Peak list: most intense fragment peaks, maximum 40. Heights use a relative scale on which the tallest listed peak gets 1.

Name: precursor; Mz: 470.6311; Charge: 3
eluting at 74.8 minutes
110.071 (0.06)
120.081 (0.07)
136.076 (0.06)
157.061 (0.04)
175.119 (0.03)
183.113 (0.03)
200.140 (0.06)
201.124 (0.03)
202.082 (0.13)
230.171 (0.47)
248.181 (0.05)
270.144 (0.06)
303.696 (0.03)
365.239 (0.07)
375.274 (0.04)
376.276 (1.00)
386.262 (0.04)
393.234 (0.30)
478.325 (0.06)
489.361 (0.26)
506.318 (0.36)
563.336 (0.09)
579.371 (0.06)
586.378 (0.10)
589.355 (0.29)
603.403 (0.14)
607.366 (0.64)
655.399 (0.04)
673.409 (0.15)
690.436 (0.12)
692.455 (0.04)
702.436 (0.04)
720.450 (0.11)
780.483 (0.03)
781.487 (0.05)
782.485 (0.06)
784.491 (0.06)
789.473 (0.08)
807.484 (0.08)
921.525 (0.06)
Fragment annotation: 376.28 y1, 489.36 y2, 603.40 y3, 690.44 y4, 393.23 b1, 506.32 b2, 607.37 b3, 720.45 b4, 807.48 b5, 921.53 b6, 586.38 y3-NH3, 673.41 y4-NH3, 589.36 b3-H2O, 702.44 b4-H2O, 789.47 b5-H2O, 365.24 a1, 478.33 a2, 579.37 a3, 692.46 a4, 183.11 int IS-H2O, 201.12 int IS, 202.08 int SN, 136.08 imm(Y), 230.17 tag ion
Leading candidate: [+229.1629]-YLTISNIK[+229.1629], 99%
Formula: C60[13C]8H114N12[15N]2O17
Precursor mass error: +1.4 ppm
Bonds covered: 7 of 7

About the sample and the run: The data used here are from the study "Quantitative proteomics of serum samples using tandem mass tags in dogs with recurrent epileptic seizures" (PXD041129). The material is from Canis lupus. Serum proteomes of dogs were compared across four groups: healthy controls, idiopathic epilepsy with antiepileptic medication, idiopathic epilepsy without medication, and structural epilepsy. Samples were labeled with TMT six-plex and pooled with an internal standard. Experimental condition: material: serum. The proteins underwent trypsin digestion. Data acquired on Q Exactive.